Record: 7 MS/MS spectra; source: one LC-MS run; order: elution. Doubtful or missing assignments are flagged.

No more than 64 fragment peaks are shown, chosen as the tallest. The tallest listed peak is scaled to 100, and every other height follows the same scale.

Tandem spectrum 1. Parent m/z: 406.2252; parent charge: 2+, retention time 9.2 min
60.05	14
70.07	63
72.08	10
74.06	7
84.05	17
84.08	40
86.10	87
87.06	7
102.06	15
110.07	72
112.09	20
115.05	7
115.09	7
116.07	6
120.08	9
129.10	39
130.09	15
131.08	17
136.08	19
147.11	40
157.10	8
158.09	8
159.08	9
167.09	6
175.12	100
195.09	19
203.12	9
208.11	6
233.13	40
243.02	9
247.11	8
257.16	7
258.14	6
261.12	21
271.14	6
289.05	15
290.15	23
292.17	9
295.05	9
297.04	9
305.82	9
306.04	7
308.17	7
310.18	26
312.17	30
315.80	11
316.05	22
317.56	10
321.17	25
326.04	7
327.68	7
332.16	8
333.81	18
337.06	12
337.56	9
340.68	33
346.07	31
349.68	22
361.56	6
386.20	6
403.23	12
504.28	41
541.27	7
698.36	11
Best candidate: IGHTVER
Estimated probability: 98%
Peak labels: 72.08 V immonium | 74.06 T immonium | 84.05 E-H2O immonium | 86.10 L/I immonium | 102.06 E immonium | 110.07 H immonium | 112.09 R-NH3 immonium | 158.09 y1-NH3 | 175.12 y1 | 308.17 b3 | 312.17 y5-H2O(2+) | 321.17 y5(2+) | 340.68 y6-H2O(2+) | 349.68 y6(2+) | 386.20 y3-NH3 | 403.23 y3 | 504.28 y4 | 698.36 y6

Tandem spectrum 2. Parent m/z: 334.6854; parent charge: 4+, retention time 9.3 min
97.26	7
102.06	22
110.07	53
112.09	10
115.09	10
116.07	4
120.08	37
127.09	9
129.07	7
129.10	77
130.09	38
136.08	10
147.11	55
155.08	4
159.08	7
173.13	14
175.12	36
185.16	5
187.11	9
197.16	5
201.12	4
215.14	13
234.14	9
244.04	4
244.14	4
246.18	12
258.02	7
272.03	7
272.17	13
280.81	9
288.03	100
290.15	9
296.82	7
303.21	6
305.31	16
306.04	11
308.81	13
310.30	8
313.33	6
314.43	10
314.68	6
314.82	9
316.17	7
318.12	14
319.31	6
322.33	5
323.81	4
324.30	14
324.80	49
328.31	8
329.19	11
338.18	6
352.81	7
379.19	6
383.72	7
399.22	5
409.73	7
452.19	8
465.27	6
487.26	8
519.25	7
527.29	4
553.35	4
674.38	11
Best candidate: KLEM(+15.99)HQGHLVK
Estimated probability: 70%
Also possible: another sequence or form (30%)
Peak labels: 102.06 E immonium | 110.07 H immonium | 129.10 y1-H2O | 130.09 y1-NH3 | 147.11 y1 | 246.18 y2 | 409.73 y7(2+) | 553.35 y5

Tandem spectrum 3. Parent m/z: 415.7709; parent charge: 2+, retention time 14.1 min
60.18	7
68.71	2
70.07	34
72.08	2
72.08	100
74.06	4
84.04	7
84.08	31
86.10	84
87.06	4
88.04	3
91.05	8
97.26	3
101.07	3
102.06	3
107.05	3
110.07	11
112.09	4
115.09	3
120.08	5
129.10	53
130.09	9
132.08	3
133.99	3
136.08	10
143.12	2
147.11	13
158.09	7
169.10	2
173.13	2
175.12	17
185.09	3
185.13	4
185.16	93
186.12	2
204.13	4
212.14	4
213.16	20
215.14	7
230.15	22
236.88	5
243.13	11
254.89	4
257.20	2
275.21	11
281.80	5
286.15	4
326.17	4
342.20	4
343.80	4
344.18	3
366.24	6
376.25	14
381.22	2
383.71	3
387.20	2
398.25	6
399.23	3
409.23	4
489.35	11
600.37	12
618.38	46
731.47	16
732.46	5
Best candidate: VIELTKK
Estimated probability: 99%
Peak labels: 72.08 V immonium | 74.06 T immonium | 84.04 E-H2O immonium | 84.08 K-NH3 immonium | 86.10 L/I immonium | 102.06 E immonium | 129.10 y1-H2O | 130.09 y1-NH3 | 147.11 y1 | 185.16 a2 | 212.14 int TK-H2O | 213.16 b2 | 215.14 int LT | 230.15 int TK | 243.13 int IE | 257.20 y2-H2O | 275.21 y2 | 326.17 int ELT-H2O | 342.20 b3 | 344.18 int ELT | 366.24 y6(2+) | 376.25 y3 | 600.37 y5-H2O | 618.38 y5 | 731.47 y6

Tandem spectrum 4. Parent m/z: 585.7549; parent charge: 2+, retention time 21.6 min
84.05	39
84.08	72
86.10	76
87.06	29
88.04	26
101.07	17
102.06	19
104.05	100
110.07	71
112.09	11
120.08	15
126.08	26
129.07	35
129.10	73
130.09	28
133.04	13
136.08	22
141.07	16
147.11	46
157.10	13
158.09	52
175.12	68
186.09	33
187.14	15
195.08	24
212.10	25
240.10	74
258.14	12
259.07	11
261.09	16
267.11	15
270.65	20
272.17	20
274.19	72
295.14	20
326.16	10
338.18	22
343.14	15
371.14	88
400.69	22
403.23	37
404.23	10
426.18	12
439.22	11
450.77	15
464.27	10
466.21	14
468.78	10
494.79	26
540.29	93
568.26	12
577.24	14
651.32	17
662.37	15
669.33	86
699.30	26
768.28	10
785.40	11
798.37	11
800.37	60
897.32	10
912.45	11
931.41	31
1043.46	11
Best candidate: (-17.03)-QQMMEHEVR
Estimated probability: 99%
Peak labels: 84.05 a1 | 101.07 Q immonium | 102.06 E immonium | 104.05 M immonium | 110.07 H immonium | 112.09 R-NH3 immonium | 158.09 y1-NH3 | 175.12 y1 | 212.10 a2 | 240.10 b2 | 261.09 int ME | 267.11 int EH | 270.65 y4(2+) | 274.19 y2 | 326.16 y5-H2O(2+) | 343.14 a3 | 371.14 b3 | 400.69 y6(2+) | 403.23 y3 | 466.21 y7(2+) | 540.29 y4 | 577.24 p-NH3(2+) | 651.32 y5-H2O | 669.33 y5 | 768.28 b6 | 800.37 y6 | 897.32 b7 | 931.41 y7

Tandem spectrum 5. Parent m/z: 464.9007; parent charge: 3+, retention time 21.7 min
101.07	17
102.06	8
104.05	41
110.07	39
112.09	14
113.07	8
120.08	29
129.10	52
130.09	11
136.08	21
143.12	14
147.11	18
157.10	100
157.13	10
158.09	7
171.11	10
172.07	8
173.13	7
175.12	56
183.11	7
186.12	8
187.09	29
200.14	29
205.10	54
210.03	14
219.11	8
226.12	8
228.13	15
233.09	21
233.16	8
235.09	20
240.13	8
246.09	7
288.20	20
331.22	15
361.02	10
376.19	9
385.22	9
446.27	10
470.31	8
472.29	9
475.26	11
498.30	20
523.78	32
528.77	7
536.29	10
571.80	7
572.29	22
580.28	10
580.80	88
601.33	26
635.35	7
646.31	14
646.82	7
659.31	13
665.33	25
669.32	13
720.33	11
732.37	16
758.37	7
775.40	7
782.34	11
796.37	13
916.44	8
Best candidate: TMNLGTVSEERR
Estimated probability: 99%
Peak labels: 102.06 E immonium | 104.05 M immonium | 112.09 R-NH3 immonium | 158.09 y1-NH3 | 175.12 y1 | 205.10 a2 | 233.09 b2 | 331.22 y2 | 523.78 y9(2+) | 571.80 y10-H2O(2+) | 572.29 y10-NH3(2+) | 580.80 y10(2+) | 659.31 y5-NH3 | 758.37 y6-NH3 | 775.40 y6 | 916.44 y8-NH3

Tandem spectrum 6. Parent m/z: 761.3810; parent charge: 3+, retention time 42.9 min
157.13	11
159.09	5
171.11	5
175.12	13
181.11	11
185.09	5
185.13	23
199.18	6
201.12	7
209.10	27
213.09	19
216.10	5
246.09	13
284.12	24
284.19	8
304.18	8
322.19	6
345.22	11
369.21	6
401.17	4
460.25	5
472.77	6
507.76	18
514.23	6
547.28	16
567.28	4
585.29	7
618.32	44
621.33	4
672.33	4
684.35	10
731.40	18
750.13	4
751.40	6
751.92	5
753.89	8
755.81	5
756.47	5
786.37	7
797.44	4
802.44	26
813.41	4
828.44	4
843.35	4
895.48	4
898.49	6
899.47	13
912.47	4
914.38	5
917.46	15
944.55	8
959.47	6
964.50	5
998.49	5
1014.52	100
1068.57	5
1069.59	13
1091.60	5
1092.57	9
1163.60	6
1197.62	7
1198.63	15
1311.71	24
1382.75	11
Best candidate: LAVADDVIDNNGAPDAIASDVAR
Estimated probability: 99%
Peak labels: 157.13 a2 | 171.11 int AV | 175.12 y1 | 185.09 int PD-CO | 185.13 b2 | 213.09 int PD | 284.12 int APD | 284.19 b3 | 345.22 y3 | 401.17 int VADD | 460.25 y4 | 507.76 y10(2+) | 547.28 y5 | 567.28 b6-H2O | 585.29 b6 | 618.32 y6 | 684.35 b7 | 731.40 y7 | 797.44 b8 | 802.44 y8 | 912.47 b9 | 917.46 y9 | 1014.52 y10

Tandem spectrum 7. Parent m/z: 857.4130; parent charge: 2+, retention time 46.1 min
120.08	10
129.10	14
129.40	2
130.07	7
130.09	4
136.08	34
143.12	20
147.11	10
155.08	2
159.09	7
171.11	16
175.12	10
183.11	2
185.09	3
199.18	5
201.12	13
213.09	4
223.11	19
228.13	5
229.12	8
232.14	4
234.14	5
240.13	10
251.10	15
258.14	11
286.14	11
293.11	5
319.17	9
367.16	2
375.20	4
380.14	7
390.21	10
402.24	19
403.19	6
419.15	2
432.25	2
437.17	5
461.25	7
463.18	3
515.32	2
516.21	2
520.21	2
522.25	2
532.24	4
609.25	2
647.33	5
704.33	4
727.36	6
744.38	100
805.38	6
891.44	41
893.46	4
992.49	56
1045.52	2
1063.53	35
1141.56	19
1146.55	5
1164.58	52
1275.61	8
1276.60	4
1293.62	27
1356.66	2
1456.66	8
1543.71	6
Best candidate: GISYETATFPWAASGR
Estimated probability: 99%
Peak labels: 120.08 F immonium | 136.08 Y immonium | 143.12 a2 | 159.09 W immonium | 171.11 b2 | 175.12 y1 | 183.11 int IS-H2O | 201.12 int IS | 223.11 int SY-CO | 232.14 y2 | 240.13 b3-H2O | 251.10 int SY | 258.14 b3 | 293.11 int YE | 319.17 y3 | 380.14 int SYE | 390.21 y4 | 403.19 b4-H2O | 461.25 y5 | 532.24 b5-H2O | 647.33 y6 | 704.33 b7-H2O | 727.36 y7-NH3 | 744.38 y7 | 805.38 b8-H2O | 891.44 y8 | 992.49 y9 | 1045.52 y10-H2O | 1063.53 y10 | 1146.55 y11-H2O | 1164.58 y11 | 1275.61 y12-H2O | 1276.60 y12-NH3 | 1293.62 y12 | 1543.71 y14

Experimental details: Proteins were proteolysed with trypsin. Acquired with HCD fragmentation.